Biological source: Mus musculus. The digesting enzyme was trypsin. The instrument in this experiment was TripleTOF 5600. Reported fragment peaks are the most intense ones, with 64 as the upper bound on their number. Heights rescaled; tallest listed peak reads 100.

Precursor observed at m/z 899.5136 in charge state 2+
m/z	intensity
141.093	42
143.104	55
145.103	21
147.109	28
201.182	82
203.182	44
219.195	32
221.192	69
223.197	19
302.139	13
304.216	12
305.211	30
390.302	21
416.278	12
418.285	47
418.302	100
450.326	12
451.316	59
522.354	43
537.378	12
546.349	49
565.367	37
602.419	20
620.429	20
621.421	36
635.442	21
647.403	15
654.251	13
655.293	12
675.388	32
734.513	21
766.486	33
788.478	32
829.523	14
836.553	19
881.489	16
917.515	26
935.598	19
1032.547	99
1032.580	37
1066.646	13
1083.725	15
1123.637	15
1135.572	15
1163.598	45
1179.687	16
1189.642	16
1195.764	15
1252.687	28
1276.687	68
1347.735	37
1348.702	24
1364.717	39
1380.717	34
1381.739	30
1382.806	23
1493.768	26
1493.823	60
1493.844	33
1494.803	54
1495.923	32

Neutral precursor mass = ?
Neutral mass = 2 × (m/z − 1.00728) = 1797.013 Da.

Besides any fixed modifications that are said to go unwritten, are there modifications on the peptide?
Yes. On the peptide: an iTRAQ 8-plex tag on the N-terminus and an iTRAQ 8-plex tag on K10.

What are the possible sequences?
[+304.2054]-IQELEDMLAK[+304.2054] - 99%

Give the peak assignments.
305.211 whole tag | 390.302 a1 | 418.302 b1 | 451.316 y1 | 522.354 y2 | 546.349 b2 | 635.442 y3 | 647.403 a3 | 675.388 b3 | 766.486 y4 | 788.478 b4 | 881.489 y5 | 917.515 b5 | 1032.547 b6 | 1123.637 y7 | 1163.598 b7 | 1252.687 y8 | 1276.687 b8 | 1347.735 b9 | 1380.717 y9

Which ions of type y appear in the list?
y1, y2, y3, y4, y5, y7, y8 and y9.

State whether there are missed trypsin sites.
The peptide contains none.